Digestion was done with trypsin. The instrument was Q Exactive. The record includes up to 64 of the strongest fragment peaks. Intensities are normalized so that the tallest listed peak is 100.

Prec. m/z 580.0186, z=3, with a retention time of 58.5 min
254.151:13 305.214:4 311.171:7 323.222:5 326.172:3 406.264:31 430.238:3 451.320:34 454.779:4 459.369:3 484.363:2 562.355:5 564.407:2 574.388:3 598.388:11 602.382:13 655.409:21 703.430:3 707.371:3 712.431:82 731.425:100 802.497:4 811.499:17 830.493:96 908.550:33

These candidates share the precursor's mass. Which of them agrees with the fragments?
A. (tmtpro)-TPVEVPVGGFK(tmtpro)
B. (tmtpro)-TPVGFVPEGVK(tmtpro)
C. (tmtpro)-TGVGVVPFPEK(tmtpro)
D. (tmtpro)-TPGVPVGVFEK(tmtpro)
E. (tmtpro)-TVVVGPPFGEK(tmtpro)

A

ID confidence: near certain
Fragment matches:
m/z 254.151: int PVG
m/z 305.214: whole tag
m/z 311.171: int PVGG
m/z 326.172: int PVE
m/z 406.264: b1
m/z 451.320: y1
m/z 454.779: y6++
m/z 574.388: a3
m/z 598.388: y2
m/z 602.382: b3
m/z 655.409: y3
m/z 703.430: a4
m/z 712.431: y4
m/z 731.425: b4
m/z 802.497: a5
m/z 811.499: y5
m/z 830.493: b5
m/z 908.550: y6